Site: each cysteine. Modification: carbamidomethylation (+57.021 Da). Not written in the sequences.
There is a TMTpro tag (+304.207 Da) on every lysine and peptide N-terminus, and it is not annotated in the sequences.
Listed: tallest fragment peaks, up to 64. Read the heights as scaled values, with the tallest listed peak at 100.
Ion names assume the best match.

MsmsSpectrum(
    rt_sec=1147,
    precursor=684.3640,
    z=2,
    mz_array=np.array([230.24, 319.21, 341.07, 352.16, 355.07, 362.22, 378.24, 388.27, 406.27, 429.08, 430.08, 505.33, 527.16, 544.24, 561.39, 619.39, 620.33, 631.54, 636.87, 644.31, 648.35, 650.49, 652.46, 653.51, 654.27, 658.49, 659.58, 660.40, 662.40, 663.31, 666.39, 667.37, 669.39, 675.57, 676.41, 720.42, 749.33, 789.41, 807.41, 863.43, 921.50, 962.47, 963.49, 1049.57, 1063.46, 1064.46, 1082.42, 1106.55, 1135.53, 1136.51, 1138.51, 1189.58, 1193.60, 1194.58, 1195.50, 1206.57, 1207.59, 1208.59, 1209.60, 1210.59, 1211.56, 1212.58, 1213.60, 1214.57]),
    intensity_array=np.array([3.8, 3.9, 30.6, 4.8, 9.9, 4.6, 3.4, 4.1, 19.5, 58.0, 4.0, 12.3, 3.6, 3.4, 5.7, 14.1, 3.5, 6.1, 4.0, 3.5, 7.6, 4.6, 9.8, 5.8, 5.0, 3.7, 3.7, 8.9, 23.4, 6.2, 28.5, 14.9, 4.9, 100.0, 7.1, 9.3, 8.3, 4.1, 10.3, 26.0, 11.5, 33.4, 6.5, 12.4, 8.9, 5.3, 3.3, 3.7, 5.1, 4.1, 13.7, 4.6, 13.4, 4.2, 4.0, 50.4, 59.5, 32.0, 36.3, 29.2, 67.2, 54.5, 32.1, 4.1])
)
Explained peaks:
319.21 → y3
378.24 → a1
406.27 → b1
505.33 → b2
544.24 → y5-NH3
561.39 → y5
619.39 → b3
620.33 → b3+i
648.35 → y6
675.57 → precursor-H2O^2
720.42 → b4
749.33 → y7
789.41 → b5-H2O
807.41 → b5
863.43 → y8
921.50 → b6
962.47 → y9
963.49 → y9+i
1049.57 → b7
1106.55 → b8
1193.60 → b9
1194.58 → b9+i
Rank 1: TVNTSNQGSR (0.99)
PTMs: only the fixed ones | Formula: C48[13C]7H95N17[15N]2O21 | Calculated mass: 1366.7125 Da | Explained intensity: 32% | Bonds covered: 9 of 9 | Protein match: Dedicator of cytokinesis 10 (Dock10, A0ABK0KZN9) | Location: 1241-1250 | Protein's organism: Rattus norvegicus | Residues the ladder does not order: none

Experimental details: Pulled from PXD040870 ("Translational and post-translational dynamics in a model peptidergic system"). The sample originates from Rattus norvegicus. Sample details: strain: Sprague Dawley; material: supraoptic nucleus (neuronal cell bodies); group: treatments mixed within TMT plex: control and 48 h water deprivation; fraction: 13. Proteins were digested with trypsin. The instrument was Orbitrap Fusion Lumos, and the fragmentation method was CID. Fragment tolerance: 0.5 m/z.